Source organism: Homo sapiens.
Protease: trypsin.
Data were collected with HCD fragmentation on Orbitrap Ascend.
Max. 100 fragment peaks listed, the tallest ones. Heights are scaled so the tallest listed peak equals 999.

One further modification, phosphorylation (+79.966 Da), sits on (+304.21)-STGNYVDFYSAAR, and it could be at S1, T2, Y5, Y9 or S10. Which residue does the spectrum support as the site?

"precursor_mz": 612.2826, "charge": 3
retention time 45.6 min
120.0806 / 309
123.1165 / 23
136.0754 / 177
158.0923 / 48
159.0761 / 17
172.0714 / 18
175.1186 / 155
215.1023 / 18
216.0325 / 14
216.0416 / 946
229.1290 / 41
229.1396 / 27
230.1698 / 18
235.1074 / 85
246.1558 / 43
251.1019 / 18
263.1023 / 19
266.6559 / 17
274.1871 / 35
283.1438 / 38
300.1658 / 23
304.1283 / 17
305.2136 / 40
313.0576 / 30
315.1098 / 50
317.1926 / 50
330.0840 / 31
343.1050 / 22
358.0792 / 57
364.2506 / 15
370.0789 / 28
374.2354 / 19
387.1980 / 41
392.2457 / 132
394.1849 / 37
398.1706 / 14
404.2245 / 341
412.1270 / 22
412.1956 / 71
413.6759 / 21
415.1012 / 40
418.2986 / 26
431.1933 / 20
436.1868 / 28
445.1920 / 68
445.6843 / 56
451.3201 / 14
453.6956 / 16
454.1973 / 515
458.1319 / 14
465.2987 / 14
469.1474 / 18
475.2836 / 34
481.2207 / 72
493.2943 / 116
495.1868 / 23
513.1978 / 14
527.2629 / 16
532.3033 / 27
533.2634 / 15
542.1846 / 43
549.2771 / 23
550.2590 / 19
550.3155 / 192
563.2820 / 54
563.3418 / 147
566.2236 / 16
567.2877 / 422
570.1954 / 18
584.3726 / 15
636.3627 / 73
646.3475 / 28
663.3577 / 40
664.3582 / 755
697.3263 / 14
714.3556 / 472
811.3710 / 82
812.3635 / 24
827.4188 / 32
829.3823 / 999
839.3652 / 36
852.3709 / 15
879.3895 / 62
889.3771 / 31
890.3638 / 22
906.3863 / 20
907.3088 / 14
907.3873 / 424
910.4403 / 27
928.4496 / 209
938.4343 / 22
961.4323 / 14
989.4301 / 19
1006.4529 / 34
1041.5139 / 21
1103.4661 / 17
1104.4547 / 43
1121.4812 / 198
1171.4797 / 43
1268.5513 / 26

When tested against b2 at 493.2943, b3 at 550.3155 and b4 at 664.3582, the placement at Y5 holds and the placement at T2 does not. The signal assigned to b1 at 392.2457, b3 at 550.3155 and b4 at 664.3582 is compatible with Y5 and not with S1. With the modification on Y5 there is a fit to y6 at 714.3556, y7 at 829.3823 and b5 at 907.3873; with it on Y9 there is not. The position is Y5, as in (+304.21)-STGNY(+79.97)VDFYSAAR.

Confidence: 99%
Ions assigned: 829.3823: y7, 216.0416: immonium Y(ph), 664.3582: b4, 714.3556: y6, 907.3873: b5, 567.2877: y5, 404.2245: y4, 120.0806: immonium F, 928.4496: y8, 1121.4812: b7, 550.3155: b3, 136.0754: immonium Y, 175.1186: y1, 392.2457: b1, 493.2943: b2, 235.1074: int(DF-CO), 811.3710: y7-H2O, 636.3627: a4, 879.3895: a5, 358.0792: int(NY(+79.97)), 317.1926: y3, 315.1098: int(Y(+79.97)V-CO), 158.0923: y1-NH3, 1171.4797: y9, 246.1558: y2, 1104.4547: b7-NH3, 229.1290: y2-NH3, 387.1980: y4-NH3, 305.2136: intact tag, 415.1012: int(GNY(+79.97)), 475.2836: b2-H2O, 1006.4529: b6, 330.0840: int(NY(+79.97)-CO), 889.3771: b5-H2O, 646.3475: b4-H2O, 532.3033: b3-H2O, 910.4403: y8-H2O, 1268.5513: b8, 812.3635: y7-NH3, 549.2771: y5-H2O, 300.1658: y3-NH3, 890.3638: b5-NH3, 343.1050: int(Y(+79.97)V), 989.4301: b6-NH3, 550.2590: y5-NH3, 263.1023: int(DF), 172.0714: int(GN), 215.1023: int(VD), 251.1019: int(YS), 159.0761: int(TG), 1103.4661: b7-H2O, 364.2506: a1, 458.1319: int(Y(+79.97)VD), 398.1706: int(FYS), 513.1978: int(DFYS), 465.2987: a2, 697.3263: y6-NH3